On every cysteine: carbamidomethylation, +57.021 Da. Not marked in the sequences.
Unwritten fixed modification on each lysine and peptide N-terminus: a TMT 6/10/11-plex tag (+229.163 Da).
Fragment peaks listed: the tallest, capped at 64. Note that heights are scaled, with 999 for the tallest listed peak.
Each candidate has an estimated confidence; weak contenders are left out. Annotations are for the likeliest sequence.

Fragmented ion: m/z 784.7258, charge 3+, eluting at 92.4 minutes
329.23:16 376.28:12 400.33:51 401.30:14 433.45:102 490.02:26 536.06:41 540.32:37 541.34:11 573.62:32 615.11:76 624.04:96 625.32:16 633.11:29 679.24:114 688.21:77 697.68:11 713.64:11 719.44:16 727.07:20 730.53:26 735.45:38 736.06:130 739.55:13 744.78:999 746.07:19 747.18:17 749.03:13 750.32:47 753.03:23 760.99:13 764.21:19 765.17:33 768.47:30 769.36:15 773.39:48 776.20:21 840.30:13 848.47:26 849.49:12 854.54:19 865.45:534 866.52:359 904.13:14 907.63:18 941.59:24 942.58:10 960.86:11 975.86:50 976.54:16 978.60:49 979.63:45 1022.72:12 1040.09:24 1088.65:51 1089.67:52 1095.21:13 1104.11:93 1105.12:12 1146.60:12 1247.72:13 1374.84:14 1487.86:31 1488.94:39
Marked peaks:
ion	m/z
y4	540.32
y6	768.47
y7	865.45
y7++	433.45
y8	978.60
y8++	490.02
y11++	633.11
b2	400.33
b7	941.59
b8	1088.65
b9++	573.62
b12	1487.86
b12++	744.78
y7-NH3	848.47
y9-NH3	1089.67
b10-H2O++	615.11
b11-H2O++	679.24
b12-H2O++	735.45
b10++ or y11-H2O++	624.04
b2 13C	401.30
y4 13C	541.34
y6 13C	769.36
y7-NH3 13C	849.49
y7 13C	866.52
b7 13C	942.58
Proposed sequence: VAPQNDSFGTQLPPMHQQQ, 0.99
Modified residues: only the fixed ones; Chemical formula: C99[13C]4H159N28[15N]O32S; Theoretical neutral mass: 2351.1531 Da; Precursor mass error: +1.0 ppm; Explained intensity: 73%; Bond coverage: 8 of 18; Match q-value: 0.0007; Organism: Homo sapiens; Precursor neutral mass: 2351.156 Da; Termini: one end was not made by the enzyme; Residues the ladder does not order: V1-A2, P3-S7, T10-Q11, P14-M15, H16-Q19

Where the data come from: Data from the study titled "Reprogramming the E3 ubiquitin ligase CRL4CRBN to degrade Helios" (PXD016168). The sample was prepared from Homo sapiens. Experimental condition: run type: fraction series; strain: Jurkat; material: cells; health: T-cell acute lymphoblastic leukemia cell line; time: 4 hours; tmt channels: vehicle (DMSO) x3, ALV1 1 µM, ALV2 1 µM; fraction: 18. Enzyme used for proteolysis: trypsin. Spectra were recorded on Orbitrap Fusion Lumos using CID fragmentation. Low-resolution MS/MS; allow 0.5 m/z on fragment masses.